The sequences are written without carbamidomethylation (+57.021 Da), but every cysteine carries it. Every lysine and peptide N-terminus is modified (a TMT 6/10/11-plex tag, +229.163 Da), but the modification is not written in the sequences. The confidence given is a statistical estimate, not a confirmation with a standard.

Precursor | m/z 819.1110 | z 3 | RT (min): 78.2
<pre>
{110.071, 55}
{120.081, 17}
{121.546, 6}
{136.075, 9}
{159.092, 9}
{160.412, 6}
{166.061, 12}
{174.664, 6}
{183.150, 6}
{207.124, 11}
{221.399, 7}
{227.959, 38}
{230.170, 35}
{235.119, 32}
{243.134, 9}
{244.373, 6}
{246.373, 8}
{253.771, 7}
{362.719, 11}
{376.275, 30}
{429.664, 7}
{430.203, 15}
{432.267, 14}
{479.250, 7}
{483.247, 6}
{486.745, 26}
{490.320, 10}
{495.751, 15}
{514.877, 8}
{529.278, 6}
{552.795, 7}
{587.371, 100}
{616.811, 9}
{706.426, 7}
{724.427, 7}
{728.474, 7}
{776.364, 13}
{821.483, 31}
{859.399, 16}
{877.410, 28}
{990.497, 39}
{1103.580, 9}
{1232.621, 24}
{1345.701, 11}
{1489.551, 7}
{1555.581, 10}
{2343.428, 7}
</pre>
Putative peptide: QSDSETLLELAAFPHPNK
Probability: 99%
Elemental formula: C104[13C]8H177N25[15N]2O34
Mass error: -2.0 ppm
Backbone bonds with an ion: 11 of 17
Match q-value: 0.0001
Neutral mass: 2454.311 Da
Fragment matches:
<pre>
{110.071, 55} Imm-H
{120.081, 17} Imm-F
{121.546, 6} ?
{136.075, 9} ?
{159.092, 9} ?
{160.412, 6} ?
{166.061, 12} ?
{174.664, 6} ?
{183.150, 6} ?
{207.124, 11} int(PH-CO)
{221.399, 7} ?
{227.959, 38} ?
{230.170, 35} tag ion
{235.119, 32} int(PH)
{243.134, 9} int(LE)
{244.373, 6} ?
{246.373, 8} ?
{253.771, 7} ?
{362.719, 11} y(4)(2+)
{376.275, 30} y(1)
{429.664, 7} ?
{430.203, 15} ?
{432.267, 14} ?
{479.250, 7} ?
{483.247, 6} ?
{486.745, 26} ?
{490.320, 10} y(2)
{495.751, 15} ?
{514.877, 8} ?
{529.278, 6} ?
{552.795, 7} ?
{587.371, 100} y(3)
{616.811, 9} ?
{706.426, 7} ?
{724.427, 7} y(4)
{728.474, 7} ?
{776.364, 13} b(5)
{821.483, 31} y(5)
{859.399, 16} b(6)-H2O
{877.410, 28} b(6)
{990.497, 39} b(7)
{1103.580, 9} b(8)
{1232.621, 24} b(9)
{1345.701, 11} b(10)
{1489.551, 7} ?
{1555.581, 10} ?
{2343.428, 7} ?
</pre>

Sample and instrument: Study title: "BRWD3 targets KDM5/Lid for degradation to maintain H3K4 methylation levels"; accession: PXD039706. The sample was taken from Drosophila melanogaster. Sample details: material: embryos; time: 18-24 h after egg laying; extract: anti-HA immunoprecipitation; mixed conditions: BRWD3-HA IP and Oregon-R control IP, 3 replicates each. Proteins were proteolysed with trypsin. Fragmentation by HCD; spectra measured on Orbitrap Fusion.